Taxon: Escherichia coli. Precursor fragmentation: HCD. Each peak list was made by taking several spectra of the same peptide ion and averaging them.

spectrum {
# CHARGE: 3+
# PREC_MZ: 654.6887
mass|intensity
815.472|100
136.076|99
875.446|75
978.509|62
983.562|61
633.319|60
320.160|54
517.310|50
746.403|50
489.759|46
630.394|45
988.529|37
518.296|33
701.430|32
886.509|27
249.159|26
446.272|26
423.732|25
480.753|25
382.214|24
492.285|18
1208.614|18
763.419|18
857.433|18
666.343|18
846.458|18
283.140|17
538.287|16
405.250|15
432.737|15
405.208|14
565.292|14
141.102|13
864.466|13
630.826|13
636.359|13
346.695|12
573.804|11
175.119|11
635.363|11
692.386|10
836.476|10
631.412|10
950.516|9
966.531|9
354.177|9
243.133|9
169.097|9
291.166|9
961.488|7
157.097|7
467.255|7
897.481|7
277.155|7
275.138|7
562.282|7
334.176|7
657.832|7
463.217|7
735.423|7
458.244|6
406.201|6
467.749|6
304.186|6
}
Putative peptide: HRDLLGATN[Deamidated]PANALAGTLR
P(correct): 90%
Other possibilities: HRDLLGATNPAN[Deamidated]ALAGTLR - 10%
The site of the modification is ambiguous.
Molecular formula: C83H140N28O27; Bond coverage: 12 of 18; Species: Escherichia coli
Fragment ions (top candidate): internal PA-CO at 141.102 | internal PA at 169.097 | y1 at 175.119 | internal PAN at 283.140 | b6²⁺ at 346.695 | internal PANA at 354.177 | b7²⁺ at 382.214 | b8-H2O²⁺ at 423.732 | b8²⁺ at 432.737 | y4 at 446.272 | internal PANAL at 467.255 | y10²⁺ at 492.285 | y5 at 517.310 | b11-H2O²⁺ at 565.292 | y6 at 630.394 | b5 at 635.363 | b13-H2O²⁺ at 657.832 | b6 at 692.386 | y7 at 701.430 | a7 at 735.423 | b7 at 763.419 | y8 at 815.472 | a8 at 836.476 | b8-H2O at 846.458 | b8 at 864.466 | y9 at 886.509 | b9-H2O at 961.488 | y10-NH3 at 966.531 | y10 at 983.562